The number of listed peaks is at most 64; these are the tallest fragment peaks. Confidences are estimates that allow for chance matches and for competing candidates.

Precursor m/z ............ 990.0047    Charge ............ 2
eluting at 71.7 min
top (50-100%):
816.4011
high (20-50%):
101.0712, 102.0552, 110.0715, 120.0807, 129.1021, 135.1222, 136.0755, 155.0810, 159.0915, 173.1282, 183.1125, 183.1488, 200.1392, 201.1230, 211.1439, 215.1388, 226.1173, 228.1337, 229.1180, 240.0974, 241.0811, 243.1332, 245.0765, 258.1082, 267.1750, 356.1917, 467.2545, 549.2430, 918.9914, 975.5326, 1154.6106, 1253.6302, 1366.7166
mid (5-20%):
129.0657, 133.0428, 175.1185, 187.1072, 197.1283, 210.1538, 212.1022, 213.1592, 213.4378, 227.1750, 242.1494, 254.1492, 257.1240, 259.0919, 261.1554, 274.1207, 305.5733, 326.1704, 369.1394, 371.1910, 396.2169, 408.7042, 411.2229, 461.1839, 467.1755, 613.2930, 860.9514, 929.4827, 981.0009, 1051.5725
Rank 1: NLQQEISDLTEQIAEGGK[+6.0201], 0.99
Chemical formula: C76[13C]6H137N23O33
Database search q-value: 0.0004
Observed mass: 1977.995 Da
Ions assigned: 210.15 -> y2; 267.18 -> y3; 396.22 -> y4; 467.25 -> y5; 1051.57 -> y10; 1253.63 -> y12; 1366.72 -> y13; 228.13 -> b2; 356.19 -> b3; 613.29 -> b5; 135.12 -> y1-H2O; 200.14 -> a2; 981.00 -> parent-H2O²⁺; 101.07 -> immonium Q; 102.06 -> immonium E

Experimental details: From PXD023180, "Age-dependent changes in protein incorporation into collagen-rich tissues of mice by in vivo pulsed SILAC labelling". Taxon: Mus musculus. The sample: treatment: pulsed SILAC heavy lysine diet. Proteolytic enzyme: trypsin. The experiment used HCD for fragmentation.